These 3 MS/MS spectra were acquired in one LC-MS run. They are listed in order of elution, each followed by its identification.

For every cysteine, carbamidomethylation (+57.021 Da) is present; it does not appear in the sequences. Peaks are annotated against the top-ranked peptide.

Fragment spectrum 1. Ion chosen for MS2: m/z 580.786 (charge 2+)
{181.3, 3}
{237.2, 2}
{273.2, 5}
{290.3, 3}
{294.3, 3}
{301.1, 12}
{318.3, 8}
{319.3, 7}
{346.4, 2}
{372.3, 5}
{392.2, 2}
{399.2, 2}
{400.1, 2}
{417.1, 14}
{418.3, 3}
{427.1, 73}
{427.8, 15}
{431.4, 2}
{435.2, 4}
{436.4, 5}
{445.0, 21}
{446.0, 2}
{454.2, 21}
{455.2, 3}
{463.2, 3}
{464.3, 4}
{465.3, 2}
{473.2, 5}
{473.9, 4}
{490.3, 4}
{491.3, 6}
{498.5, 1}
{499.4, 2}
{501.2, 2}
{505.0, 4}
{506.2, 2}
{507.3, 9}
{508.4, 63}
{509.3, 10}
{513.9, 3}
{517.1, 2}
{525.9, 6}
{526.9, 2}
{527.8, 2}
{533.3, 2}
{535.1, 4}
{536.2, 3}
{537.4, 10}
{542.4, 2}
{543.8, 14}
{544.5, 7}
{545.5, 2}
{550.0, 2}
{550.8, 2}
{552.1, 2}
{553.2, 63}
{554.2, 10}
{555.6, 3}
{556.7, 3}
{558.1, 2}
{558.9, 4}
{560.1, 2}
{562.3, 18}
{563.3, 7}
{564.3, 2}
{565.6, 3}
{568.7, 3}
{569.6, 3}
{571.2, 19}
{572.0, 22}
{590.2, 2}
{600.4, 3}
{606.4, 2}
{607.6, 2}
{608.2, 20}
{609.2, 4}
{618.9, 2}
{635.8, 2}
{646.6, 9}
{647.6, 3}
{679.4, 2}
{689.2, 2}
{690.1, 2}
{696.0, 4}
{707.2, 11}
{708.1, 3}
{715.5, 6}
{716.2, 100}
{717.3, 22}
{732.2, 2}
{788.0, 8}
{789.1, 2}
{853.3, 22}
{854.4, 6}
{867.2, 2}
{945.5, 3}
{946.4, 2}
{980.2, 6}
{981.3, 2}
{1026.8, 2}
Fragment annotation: 454.2 [y3+]; 553.2 [y4+]; 716.2 [y5+]; 853.3 [y6+]; 427.1 [y6++]; 508.4 [y7++]; 537.4 [y8++]; 445.0 [b4+]; 608.2 [b5+]; 707.2 [b6+]; 590.2 [b5-H2O+]; 417.1 [a4+]; 572.0 [precursor-H2O++]; 446.0 [b4+ M+1]; 455.2 [y3+ M+1]; 554.2 [y4+ M+1]; 609.2 [b5+ M+1]; 708.1 [b6+ M+1]; 717.3 [y5+ M+1]; 854.4 [y6+ M+1]
Sequences that fit:
  SGYHYVCLR(+6) (high)
Modifications: a heavy SILAC label on R9; Bonds covered: 6 of 8

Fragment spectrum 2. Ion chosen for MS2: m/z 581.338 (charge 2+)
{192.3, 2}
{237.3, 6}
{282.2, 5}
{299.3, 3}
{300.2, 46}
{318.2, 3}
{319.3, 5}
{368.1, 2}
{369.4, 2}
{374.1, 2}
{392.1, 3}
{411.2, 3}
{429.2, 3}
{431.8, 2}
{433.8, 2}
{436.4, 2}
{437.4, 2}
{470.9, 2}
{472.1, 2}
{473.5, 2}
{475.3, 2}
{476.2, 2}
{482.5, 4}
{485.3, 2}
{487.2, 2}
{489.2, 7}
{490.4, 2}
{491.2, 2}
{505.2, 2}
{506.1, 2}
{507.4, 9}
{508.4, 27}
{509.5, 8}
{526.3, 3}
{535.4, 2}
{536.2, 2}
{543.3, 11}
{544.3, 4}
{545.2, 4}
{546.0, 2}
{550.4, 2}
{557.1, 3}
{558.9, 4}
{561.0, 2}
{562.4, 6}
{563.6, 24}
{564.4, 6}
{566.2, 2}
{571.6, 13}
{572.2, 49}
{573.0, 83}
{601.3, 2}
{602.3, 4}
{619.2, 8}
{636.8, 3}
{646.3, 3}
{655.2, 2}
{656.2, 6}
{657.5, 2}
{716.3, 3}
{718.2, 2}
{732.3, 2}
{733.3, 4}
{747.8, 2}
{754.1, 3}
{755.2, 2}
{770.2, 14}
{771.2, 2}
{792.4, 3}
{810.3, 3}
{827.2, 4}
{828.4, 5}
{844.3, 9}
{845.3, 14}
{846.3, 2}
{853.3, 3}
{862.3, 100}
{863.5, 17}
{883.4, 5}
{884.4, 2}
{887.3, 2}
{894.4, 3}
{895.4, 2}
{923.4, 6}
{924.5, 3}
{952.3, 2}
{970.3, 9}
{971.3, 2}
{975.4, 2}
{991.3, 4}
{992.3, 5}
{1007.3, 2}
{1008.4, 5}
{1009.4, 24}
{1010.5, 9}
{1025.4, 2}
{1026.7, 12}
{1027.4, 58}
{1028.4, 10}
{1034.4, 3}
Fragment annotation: 300.2 [y2+]; 429.2 [y3+]; 543.3 [y4+]; 656.2 [y5+]; 770.2 [y6+]; 883.4 [y7+]; 970.3 [y8+]; 1027.4 [y9+]; 392.1 [b4+]; 506.1 [b5+]; 619.2 [b6+]; 733.3 [b7+]; 862.3 [b8+]; 1009.4 [b9+]; 411.2 [y3-H2O+]; 601.3 [b6-H2O+]; 602.3 [b6-NH3+]; 716.3 [b7-NH3+]; 844.3 [b8-H2O+]; 845.3 [b8-NH3+]; 991.3 [b9-H2O+]; 992.3 [b9-NH3+]; 572.2 [precursor-H2O++]; 573.0 [precursor-NH3++]; 544.3 [y4+ M+1]; 771.2 [y6+ M+1]; 846.3 [b8-NH3+ M+1]; 863.5 [b8+ M+1]; 884.4 [y7+ M+1]; 971.3 [y8+ M+1]; 1010.5 [b9+ M+1]; 1028.4 [y9+ M+1]
Sequences that fit:
  K(+6)GSLNINEFK(+6) (high)
Modifications: a heavy SILAC label on K1 and a heavy SILAC label on K10; Bonds covered: 9 of 9

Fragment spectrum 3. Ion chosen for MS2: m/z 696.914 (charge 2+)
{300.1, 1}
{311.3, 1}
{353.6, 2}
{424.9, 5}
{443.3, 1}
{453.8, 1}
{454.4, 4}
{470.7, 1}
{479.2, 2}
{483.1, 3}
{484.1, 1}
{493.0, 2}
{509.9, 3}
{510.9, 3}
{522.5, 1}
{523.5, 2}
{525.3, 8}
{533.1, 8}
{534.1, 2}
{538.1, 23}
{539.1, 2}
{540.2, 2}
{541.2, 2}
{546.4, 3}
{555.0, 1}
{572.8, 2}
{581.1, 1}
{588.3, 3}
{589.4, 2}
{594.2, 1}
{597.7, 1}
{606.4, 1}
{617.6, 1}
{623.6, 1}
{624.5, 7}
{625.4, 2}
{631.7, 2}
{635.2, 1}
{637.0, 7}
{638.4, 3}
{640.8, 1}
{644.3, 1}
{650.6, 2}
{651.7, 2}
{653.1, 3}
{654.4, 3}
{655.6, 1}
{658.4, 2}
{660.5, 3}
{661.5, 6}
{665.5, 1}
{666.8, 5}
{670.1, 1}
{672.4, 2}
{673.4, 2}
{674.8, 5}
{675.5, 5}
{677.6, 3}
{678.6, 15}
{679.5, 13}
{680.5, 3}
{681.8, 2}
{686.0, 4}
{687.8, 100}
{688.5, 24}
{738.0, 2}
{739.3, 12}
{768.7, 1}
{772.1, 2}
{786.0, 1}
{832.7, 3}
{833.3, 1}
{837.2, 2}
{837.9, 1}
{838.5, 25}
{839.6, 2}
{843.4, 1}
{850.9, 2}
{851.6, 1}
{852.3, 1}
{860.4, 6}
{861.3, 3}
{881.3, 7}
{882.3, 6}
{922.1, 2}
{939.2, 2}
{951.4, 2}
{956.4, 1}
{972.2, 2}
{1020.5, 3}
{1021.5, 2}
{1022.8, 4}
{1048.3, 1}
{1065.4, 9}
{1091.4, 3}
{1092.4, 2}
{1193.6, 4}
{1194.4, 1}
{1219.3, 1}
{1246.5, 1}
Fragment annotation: 525.3 [y5+]; 638.4 [y6+]; 739.3 [y7+]; 838.5 [y8+]; 1065.4 [y10+]; 533.1 [y10++]; 1193.6 [y11+]; 654.4 [b6+]; 538.1 [b5-NH3+]; 687.8 [precursor-H2O++]; 539.1 [b5-NH3+ M+1]; 839.6 [y8+ M+1]; 1194.4 [y11+ M+1]
Sequences that fit:
  QAQNIVTLATSIK(+6) (high)
Modifications: a heavy SILAC label on K13; Bonds covered: 6 of 12

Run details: The biological source of the sample is Mus musculus. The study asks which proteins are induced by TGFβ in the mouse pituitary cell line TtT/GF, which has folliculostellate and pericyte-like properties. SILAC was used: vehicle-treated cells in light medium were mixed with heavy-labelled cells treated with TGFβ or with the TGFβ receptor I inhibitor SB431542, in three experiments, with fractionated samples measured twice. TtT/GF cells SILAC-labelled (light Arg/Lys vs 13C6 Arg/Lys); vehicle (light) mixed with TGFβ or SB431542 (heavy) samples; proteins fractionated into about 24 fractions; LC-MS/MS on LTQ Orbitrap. Sample conditions: strain: TtT/GF; material: cultured cells; silac mix: vehicle (light) and SB431542 TGFβ receptor I inhibitor (heavy); fraction: fraction 21. The digesting enzyme was trypsin. The spectra were recorded on LTQ Orbitrap. The fragment scans are low resolution (about ±0.5 m/z).